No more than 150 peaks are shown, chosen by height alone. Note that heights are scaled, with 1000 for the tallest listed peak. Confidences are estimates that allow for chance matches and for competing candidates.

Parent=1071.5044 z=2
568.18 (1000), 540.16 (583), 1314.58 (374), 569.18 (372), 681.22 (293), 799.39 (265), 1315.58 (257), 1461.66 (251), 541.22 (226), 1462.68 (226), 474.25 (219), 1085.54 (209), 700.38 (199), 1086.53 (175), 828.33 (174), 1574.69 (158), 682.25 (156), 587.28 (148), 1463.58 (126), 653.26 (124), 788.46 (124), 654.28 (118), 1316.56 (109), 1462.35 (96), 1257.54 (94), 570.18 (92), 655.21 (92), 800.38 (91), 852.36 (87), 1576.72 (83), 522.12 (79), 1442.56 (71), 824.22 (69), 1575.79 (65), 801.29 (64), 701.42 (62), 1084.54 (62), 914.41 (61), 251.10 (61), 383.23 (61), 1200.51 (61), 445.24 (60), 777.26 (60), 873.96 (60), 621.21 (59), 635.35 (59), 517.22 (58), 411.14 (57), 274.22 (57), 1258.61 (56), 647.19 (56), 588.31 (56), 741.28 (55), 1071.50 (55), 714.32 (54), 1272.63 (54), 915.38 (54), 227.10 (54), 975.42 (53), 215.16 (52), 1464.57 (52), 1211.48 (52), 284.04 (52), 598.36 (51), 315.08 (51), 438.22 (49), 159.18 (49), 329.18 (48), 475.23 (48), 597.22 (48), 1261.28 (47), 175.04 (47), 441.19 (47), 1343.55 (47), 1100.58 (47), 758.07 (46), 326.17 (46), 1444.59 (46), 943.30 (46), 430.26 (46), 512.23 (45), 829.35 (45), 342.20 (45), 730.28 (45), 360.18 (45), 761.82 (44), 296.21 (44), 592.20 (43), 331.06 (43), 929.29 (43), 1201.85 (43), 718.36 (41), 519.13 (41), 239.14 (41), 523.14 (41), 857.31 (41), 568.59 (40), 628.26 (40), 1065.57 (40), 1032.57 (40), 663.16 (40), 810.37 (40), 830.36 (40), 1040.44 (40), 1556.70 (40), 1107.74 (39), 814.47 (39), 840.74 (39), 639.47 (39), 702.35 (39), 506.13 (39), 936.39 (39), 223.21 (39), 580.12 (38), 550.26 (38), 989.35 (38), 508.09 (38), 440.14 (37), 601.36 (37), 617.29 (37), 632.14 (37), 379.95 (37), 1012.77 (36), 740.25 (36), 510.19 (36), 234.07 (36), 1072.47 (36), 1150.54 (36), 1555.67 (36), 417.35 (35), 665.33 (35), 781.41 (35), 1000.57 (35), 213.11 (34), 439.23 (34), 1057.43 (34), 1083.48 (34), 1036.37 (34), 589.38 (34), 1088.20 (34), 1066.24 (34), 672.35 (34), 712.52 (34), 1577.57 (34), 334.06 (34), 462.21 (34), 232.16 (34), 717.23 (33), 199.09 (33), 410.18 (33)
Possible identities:
1. (pyro)-QGFDHLFGGDGNDVLIGGQGR, secure, 99%
Mods: cyclisation to pyroglutamate on the N-terminus; Chemical formula: C93H136N28O31; Monoisotopic mass: 2140.9926 Da; Mass error: +0.8 ppm; Backbone bonds with an ion: 12 of 20; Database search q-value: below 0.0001; Species: Trichodesmium erythraeum; Observed mass: 2140.994 Da
Fragment assignments: b5+ at 568.18, a5+ at 540.16, y14+ at 1314.58, b6+ at 681.22, y8+ at 799.39, y14+ 13C at 1315.58, y15+ at 1461.66, y5+ at 474.25, y11+ at 1085.54, y7+ at 700.38, y11+ 13C at 1086.53, b7+ at 828.33, y16+ at 1574.69, b6+ 13C at 682.25, y6+ at 587.28, a6+ at 653.26, y13+ at 1257.54, y8+ 13C at 800.38, b14+ at 1442.56, y16+ 13C at 1575.79, y7+ 13C at 701.42, y13+ 13C at 1258.61, y6+ 13C at 588.31, b12-NH3+ at 1211.48, y5+ 13C at 475.23, y1+ at 175.04, b13+ at 1343.55, y15-NH3+ at 1444.59, b7+ 13C at 829.35, y3+ at 360.18, a8+ at 857.31, b7-H2O+ at 810.37, b10-NH3+ at 1040.44, y16-H2O+ at 1556.70, b5-H2O+ at 550.26, b15+ at 1555.67, y8-H2O+ at 781.41, b10+ at 1057.43, y2+ at 232.16

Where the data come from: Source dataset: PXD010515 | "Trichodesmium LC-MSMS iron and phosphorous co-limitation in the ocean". Taxonomy: Trichodesmium erythraeum IMS101. Sample details: strain: IMS101. Proteolysis was carried out with trypsin. Instrument: Orbitrap Fusion. Fragments were measured at unit resolution, so match them within 0.5 m/z.